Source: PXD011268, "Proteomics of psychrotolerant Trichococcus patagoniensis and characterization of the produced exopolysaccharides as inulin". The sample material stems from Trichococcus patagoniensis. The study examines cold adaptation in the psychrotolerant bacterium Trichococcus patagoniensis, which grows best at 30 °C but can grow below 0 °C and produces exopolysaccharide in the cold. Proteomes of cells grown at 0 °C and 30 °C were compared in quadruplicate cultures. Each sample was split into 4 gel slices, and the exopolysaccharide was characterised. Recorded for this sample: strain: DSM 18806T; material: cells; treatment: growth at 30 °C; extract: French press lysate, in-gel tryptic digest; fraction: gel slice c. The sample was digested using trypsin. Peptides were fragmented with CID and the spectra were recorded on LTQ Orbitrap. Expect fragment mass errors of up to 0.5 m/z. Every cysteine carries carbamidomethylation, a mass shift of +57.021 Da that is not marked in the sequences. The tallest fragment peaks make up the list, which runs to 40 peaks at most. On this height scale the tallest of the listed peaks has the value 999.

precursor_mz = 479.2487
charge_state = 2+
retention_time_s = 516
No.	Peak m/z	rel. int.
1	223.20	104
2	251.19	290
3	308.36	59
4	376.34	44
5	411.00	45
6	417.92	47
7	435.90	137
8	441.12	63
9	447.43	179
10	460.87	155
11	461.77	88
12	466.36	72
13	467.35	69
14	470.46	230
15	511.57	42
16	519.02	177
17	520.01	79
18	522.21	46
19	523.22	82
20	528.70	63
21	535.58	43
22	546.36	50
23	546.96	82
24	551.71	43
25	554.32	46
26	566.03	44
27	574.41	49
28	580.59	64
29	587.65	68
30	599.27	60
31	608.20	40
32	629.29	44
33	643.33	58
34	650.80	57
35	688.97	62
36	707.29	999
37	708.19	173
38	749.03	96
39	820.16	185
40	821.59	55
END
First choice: HIGQVM[Oxidation]TR
Confidence: 95%
Formula: C39H68N14O12S; Monoisotopic mass: 956.4862 Da; Explained intensity: 46%; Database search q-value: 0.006; From protein: Transcriptional regulatory protein WalR (C8U37_11756, A0A2T5IF72); Protein's organism: Trichococcus patagoniensis; Observed mass: 956.483 Da; Stretches of unproven order: G3-Q4, V5-R8
Ions assigned: y4 at 522.21, y6 at 707.29, y7 at 820.16, b2 at 251.19, a2 at 223.20, parent-H2O^2 at 470.46, y6+i at 708.19